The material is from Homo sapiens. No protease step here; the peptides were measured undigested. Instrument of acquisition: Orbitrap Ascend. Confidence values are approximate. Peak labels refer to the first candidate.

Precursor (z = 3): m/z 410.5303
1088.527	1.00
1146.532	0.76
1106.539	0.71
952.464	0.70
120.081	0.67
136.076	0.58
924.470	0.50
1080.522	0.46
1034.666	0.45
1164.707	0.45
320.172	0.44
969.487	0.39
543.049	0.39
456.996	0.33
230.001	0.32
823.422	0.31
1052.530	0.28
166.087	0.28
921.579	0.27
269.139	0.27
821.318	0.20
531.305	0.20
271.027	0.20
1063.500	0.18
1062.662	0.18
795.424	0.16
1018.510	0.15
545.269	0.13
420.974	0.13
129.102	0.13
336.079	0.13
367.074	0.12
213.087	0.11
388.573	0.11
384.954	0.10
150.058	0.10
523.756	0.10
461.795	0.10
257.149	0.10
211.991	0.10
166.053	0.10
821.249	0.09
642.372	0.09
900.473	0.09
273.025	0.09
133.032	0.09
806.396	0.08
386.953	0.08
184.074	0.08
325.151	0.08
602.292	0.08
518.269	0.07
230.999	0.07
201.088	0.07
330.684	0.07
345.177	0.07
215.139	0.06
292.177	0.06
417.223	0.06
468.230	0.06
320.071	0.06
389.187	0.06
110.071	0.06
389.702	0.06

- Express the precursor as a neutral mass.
  In daltons, 1228.569, from (m/z − 1.00728) × 3.

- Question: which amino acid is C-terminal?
  Methionine, written M.

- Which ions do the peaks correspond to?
  - 120.081: imm F
- 136.076: imm Y
- 150.058: y1
- 201.088: b2
- 257.149: b4++
- 330.684: b5++
- 795.424: a6
- 806.396: b6-NH3
- 823.422: b6
- 924.470: a7
- 952.464: b7
- 1052.530: a8
- 1063.500: b8-NH3
- 1080.522: b8

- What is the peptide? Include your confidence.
  1. AERRFYEQM	99%

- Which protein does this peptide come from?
  Putative elongation factor 1-delta-like protein (EEF1DP3, Q658K8), residues 21 to 29 (shared; other genes: 1).

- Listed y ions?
  y1.

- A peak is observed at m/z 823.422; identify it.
  The signal at m/z 823.422 corresponds to b6, namely the first 6 residues (AERRFY), charge 1+.

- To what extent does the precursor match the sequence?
  Taking 410.5292 as the calculated m/z, the error equals +2.6 ppm.